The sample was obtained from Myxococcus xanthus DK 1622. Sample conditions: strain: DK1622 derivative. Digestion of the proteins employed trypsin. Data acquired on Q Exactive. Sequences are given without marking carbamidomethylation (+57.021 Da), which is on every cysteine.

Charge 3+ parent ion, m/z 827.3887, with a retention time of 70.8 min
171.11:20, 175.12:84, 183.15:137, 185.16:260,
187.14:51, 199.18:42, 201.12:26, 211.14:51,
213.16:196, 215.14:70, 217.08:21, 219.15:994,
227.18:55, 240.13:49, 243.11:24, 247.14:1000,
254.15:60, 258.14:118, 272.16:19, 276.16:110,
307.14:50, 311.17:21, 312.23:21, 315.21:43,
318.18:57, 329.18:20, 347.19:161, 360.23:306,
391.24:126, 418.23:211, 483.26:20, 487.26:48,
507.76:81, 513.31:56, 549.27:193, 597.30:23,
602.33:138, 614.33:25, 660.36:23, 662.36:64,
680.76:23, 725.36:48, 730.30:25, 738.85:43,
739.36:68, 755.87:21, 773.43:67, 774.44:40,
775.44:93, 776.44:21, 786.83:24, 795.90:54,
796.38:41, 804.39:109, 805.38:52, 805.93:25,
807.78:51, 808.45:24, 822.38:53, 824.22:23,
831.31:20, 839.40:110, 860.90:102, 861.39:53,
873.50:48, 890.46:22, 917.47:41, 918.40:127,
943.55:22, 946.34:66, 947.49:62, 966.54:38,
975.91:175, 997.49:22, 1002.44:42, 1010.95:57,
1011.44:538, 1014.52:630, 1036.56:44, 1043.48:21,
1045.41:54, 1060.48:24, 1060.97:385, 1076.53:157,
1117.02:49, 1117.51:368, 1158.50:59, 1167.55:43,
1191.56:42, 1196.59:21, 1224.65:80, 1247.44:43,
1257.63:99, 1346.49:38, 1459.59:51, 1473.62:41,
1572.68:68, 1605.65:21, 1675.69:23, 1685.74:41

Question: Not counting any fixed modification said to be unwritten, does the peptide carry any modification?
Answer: Yes. Modification entry: deamidation on N12.

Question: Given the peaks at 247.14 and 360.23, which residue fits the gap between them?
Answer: The residue matching the gap of 113.09 is leucine or isoleucine (L/I), residue mass 113.08.

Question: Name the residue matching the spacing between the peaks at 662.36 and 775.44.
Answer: Peak-to-peak difference 113.08; matches leucine or isoleucine (L/I), residue mass 113.08.

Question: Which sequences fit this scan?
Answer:
* FVIVADDEDREN(deam)EGDLIMAAEK 99%

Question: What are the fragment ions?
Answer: 276.16 -> y2, 347.19 -> y3, 418.23 -> y4, 549.27 -> y5, 662.36 -> y6, 775.44 -> y7, 890.46 -> y8, 947.49 -> y9, 1076.53 -> y10, 1191.56 -> y11, 738.85 -> y13++, 918.40 -> y16++, 975.91 -> y17++, 1011.44 -> y18++, 1060.97 -> y19++, 1117.51 -> y20++, 247.14 -> b2, 360.23 -> b3, 258.14 -> y2-H2O, 329.18 -> y3-H2O, 1572.68 -> b14-H2O, 219.15 -> a2, 171.11 -> int VA, 185.16 -> int VI-CO, 199.18 -> int LI-CO, 213.16 -> int VI, 227.18 -> int LI, 312.23 -> int VIV, 739.36 -> y13++ isotope